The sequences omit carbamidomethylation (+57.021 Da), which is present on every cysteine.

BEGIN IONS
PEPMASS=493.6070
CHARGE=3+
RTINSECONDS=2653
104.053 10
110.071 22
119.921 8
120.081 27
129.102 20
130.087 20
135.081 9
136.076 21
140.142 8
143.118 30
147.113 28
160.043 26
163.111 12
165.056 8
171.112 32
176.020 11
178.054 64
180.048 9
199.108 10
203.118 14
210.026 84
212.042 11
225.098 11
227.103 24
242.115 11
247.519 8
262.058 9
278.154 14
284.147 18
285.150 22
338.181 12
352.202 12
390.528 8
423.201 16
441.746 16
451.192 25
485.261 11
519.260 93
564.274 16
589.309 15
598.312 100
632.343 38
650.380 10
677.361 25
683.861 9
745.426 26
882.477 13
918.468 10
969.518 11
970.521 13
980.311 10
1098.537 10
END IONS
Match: LGLPESHILPGSMK
Match confidence: 0.99
Other candidates: none
Mods: none | Theoretical neutral mass: 1477.7963 Da | Error: +1.9 ppm | Residues the ladder does not order: L1-G2, P4-E5, P10-S12
Fragment annotation:
y1 +K 147.113
y2 +M 278.154
y5 +PGS 519.260
y6 +L 632.343
y7 +I 745.426
y8 2+ +H 441.746
y9 +S 969.518
y9 2+ 485.261
y11 2+ +PE 598.312
b2 +LG 171.112
y1-H2O 129.102
y1-NH3 130.087
y11-H2O 2+ 589.309
a2 143.118
int PE-CO 199.108
int SH 225.098
int PE 227.103
int PGS 242.115
int SHI 338.181
int PESH 451.192
int PESHI 564.274
int PESHIL 677.361
M immonium 104.053
H immonium 110.071
y9 isotope 970.521

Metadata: The protease used was trypsin. Recorded with HCD fragmentation (instrument: Q Exactive).